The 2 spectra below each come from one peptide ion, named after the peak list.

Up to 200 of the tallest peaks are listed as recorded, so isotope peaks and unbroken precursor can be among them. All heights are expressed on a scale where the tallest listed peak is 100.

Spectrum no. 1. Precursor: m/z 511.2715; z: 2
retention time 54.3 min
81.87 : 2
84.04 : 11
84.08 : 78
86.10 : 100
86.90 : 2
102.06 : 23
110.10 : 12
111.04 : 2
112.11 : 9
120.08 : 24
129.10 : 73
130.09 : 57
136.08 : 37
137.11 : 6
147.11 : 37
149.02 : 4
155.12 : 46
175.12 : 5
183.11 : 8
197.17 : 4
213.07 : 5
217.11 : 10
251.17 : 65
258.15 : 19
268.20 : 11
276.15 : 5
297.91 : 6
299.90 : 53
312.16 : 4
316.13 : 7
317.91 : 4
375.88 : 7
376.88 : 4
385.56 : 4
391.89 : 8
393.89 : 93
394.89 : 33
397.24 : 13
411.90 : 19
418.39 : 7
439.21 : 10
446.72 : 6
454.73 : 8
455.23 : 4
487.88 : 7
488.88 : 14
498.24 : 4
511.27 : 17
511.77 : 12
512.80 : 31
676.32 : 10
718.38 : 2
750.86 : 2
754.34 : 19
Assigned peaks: 147.11 y1 +K, 276.15 y2 +E, 439.21 y3 +Y, 754.34 y5 +EW, 155.12 b1 +[+26.0157]-K, 268.20 b2 +L, 397.24 b3 +E, 129.10 y1-H2O, 130.09 y1-NH3, 258.15 y2-H2O, 251.17 b2-NH3, 511.27 p++, 316.13 internal-EW, 84.04 immonium E-H2O, 84.08 immonium K-NH3, 86.10 immonium L/I, 102.06 immonium E, 136.08 immonium Y, 511.77 p++ isotope
Best candidate: [+26.0157]-KLEWYEK
Conf.: strong, 90%
Precursor mass error: +0.4 ppm
Stretches of unproven order: none

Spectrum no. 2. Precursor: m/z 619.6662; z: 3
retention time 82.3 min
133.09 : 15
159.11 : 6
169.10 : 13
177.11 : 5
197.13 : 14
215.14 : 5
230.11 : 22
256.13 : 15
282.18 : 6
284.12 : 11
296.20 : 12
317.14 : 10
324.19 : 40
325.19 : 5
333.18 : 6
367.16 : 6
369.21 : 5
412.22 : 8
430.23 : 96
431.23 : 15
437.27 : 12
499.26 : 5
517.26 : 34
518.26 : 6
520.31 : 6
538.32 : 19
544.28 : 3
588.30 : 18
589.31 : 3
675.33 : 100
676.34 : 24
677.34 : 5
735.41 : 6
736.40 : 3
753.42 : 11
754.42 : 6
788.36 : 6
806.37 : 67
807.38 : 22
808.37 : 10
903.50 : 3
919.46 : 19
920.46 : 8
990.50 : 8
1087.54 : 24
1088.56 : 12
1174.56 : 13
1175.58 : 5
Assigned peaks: 333.18 y3 +GQ[+0.9840]K, 430.23 y4 +P, 517.26 y5 +S, 588.30 y6 +A, 675.33 y7 +S, 806.37 y8 +M, 919.46 y9 +I, 990.50 y10 +A, 1087.54 y11 +P, 544.28 y11++, 412.22 y4-H2O, 499.26 y5-H2O, 788.36 y8-H2O, 324.19 b3-NH3, 437.27 b4-NH3, 538.32 b5-NH3, 753.42 b7-NH3, 169.10 internal-PA, 197.13 internal-LT-H2O, 215.14 internal-LT, 230.11 internal-TQ, 256.13 internal-SPA, 282.18 internal-PAI, 284.12 internal-PGQ[+0.9840], 317.14 internal-TQS, 369.21 internal-SPAI, 325.19 b3-NH3 isotope, 431.23 y4 isotope, 518.26 y5 isotope, 589.31 y6 isotope, 676.34 y7 isotope, 677.34 y7 2nd isotope, 754.42 b7-NH3 isotope, 807.38 y8 isotope, 808.37 y8 2nd isotope, 920.46 y9 isotope, 1088.56 y11 isotope
Best candidate: QIVLTQSPAIMSASPGQ[+0.9840]K
Conf.: strong, 95%
Precursor mass error: +2.9 ppm
Stretches of unproven order: Q1-S7, G16-K18

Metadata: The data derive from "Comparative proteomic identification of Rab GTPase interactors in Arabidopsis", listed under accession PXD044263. This one is from Arabidopsis thaliana. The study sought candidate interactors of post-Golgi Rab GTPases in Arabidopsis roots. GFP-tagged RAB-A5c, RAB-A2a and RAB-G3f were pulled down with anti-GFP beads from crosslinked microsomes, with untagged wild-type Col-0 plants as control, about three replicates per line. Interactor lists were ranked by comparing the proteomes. Sample conditions: strain: Col-0; material: roots; treatment: naphthyl acetic acid; dose: 5 µM; time: 3 days after treatment (17 days growth); medium: 0.3x Murashige and Skoog, 1% sucrose, liquid; extract: anti-GFP co-immunoprecipitation of crosslinked microsomes. Peptides were produced with trypsin as the protease. The measurements were made on Q Exactive.